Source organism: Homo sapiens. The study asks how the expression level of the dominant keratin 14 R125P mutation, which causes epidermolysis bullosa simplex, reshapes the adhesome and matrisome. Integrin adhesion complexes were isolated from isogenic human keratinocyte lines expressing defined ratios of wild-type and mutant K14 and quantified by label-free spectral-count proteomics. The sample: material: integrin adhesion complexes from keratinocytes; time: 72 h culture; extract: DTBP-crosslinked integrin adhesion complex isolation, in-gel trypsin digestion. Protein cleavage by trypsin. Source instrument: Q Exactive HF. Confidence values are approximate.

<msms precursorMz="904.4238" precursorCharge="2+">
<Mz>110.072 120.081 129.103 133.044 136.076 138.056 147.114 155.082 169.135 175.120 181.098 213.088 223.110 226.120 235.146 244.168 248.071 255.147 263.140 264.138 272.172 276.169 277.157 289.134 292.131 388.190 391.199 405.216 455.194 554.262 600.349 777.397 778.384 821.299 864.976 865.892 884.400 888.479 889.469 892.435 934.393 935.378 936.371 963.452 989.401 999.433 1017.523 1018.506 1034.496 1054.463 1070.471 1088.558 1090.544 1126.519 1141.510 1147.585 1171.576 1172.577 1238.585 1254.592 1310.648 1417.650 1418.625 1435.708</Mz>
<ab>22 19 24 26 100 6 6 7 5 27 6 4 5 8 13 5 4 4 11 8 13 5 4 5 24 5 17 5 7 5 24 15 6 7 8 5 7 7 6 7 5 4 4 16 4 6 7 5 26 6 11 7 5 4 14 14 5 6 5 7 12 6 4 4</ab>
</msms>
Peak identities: none made
Candidate sequences: none found
Measured neutral mass: 1806.833 Da